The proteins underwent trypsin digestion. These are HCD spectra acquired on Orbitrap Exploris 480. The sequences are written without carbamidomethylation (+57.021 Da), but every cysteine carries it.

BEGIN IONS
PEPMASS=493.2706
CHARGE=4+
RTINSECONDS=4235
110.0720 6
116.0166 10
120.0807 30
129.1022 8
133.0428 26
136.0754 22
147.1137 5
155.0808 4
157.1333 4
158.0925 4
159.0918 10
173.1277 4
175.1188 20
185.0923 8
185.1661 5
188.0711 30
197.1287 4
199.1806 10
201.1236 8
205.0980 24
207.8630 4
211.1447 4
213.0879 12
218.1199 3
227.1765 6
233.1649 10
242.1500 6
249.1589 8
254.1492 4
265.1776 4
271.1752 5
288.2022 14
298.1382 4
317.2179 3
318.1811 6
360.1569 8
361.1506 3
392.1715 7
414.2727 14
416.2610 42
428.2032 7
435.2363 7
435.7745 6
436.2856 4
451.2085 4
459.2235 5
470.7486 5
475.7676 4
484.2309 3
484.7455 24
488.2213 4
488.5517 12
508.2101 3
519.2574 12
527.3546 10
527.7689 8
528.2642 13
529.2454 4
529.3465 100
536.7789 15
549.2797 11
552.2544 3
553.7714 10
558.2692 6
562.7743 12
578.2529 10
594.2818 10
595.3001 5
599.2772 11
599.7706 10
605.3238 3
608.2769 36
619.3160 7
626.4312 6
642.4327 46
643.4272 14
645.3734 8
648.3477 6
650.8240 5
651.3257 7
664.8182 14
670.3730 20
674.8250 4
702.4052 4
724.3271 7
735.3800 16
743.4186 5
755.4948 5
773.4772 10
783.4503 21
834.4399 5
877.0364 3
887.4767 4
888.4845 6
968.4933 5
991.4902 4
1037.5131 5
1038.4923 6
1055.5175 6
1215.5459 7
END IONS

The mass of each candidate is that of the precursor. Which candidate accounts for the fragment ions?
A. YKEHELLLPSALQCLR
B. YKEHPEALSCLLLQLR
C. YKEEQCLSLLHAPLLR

Which one? B, YKEHPEALSCLLLQLR.

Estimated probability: 0.99
Peak labels: [(110.07, "Imm-H"), (133.04, "Imm-C(cam)"), (136.08, "Imm-Y"), (158.09, "y1-NH3"), (173.13, "int. LS-CO"), (175.12, "y1"), (199.18, "int. LL-CO"), (201.12, "int. LS"), (227.18, "int. LL"), (242.15, "int. LQ"), (265.18, "y4 2+"), (271.18, "y2-NH3"), (288.20, "y2"), (298.14, "int. PEA"), (416.26, "y3"), (428.20, "b7 2+"), (484.75, "b8 2+"), (519.26, "b9-H2O 2+"), (528.26, "b9 2+"), (529.35, "y4"), (558.27, "b4"), (599.28, "b10-H2O 2+"), (608.28, "b10 2+"), (642.43, "y5"), (664.82, "b11 2+"), (968.49, "b8"), (1037.51, "b9-H2O"), (1038.49, "b9-NH3"), (1055.52, "b9"), (1215.55, "b10")]